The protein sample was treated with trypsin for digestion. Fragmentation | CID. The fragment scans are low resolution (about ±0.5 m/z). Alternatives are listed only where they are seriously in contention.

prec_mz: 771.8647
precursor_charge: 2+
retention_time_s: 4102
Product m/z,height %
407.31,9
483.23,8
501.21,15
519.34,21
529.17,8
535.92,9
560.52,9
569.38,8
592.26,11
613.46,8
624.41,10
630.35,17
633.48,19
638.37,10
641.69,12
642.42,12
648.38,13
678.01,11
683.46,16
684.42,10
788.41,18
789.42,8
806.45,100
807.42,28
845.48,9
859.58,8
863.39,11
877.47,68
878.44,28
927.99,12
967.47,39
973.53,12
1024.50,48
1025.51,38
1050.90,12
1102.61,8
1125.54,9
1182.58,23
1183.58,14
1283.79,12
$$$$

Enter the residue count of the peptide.
Residues: 16.

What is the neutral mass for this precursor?
(m/z − 1.00728) × 2 = 1541.715 Da.

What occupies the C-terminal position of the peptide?
R (arginine).

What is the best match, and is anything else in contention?
TSATGTFASGPGTMTR (0.99)

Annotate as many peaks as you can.
  407.31 y3
  806.45 y8
  877.47 y9
  1024.50 y10
  1125.54 y11
  1182.58 y12
  1283.79 y13
  642.42 y13++
  678.01 y14++
  519.34 b6
  788.41 y8-H2O
  633.48 y13-H2O++
  501.21 b6-H2O
  648.38 b7-H2O
  863.39 b10-H2O
  638.37 a7
  807.42 y8 13C
  878.44 y9 13C
  1025.51 y10 13C
  1183.58 y12 13C

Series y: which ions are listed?
y3, y8, y9, y10, y11, y12, y13 and y14.